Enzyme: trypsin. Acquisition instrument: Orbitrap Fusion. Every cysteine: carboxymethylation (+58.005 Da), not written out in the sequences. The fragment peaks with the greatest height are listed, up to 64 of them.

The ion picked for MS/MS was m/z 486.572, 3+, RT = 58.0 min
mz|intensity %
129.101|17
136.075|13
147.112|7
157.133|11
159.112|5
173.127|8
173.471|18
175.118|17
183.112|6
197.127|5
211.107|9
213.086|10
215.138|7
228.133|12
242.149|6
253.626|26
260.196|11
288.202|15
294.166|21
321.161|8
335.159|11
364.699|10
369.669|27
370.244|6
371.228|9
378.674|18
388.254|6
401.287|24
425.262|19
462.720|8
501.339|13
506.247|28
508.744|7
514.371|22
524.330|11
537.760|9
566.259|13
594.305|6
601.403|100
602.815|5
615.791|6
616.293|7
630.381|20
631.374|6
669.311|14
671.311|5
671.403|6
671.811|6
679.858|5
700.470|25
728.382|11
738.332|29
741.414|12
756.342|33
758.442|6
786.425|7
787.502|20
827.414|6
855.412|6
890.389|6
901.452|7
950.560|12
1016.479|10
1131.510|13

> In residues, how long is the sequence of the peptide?
The peptide has 12 residues.

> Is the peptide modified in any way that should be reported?
No modification to report.

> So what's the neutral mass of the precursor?
Subtract 1.00728 from the m/z and multiply the result by 3: 1456.694 Da.

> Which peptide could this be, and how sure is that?
- VQVDDDDFVHLR	very strong, 99%

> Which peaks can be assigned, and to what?
y1 at 175.118 | b2-17 at 211.107 | b2 at 228.133 | y2 at 288.202 | y3 at 425.262 | y8^2 at 508.744 | y4 at 524.330 | y9^2 at 566.259 | y10^2 at 615.791 | y10^2 isotope at 616.293 | y11-17^2 at 671.311 | y5 at 671.403 | y11-17^2 isotope at 671.811 | y6 at 786.425 | y7 at 901.452 | y8 at 1016.479 | y9 at 1131.510
Probable co-eluting peptide: RHPDYSVSLLLR [z=3] - b2 at 294.166 | y3 at 401.287 | b4 at 506.247 | y4 at 514.371 | y5 at 601.403 | b5 at 669.311 | y6 at 700.470 | b6 at 756.342 | y7 at 787.502 | b7 at 855.412 | y8 at 950.560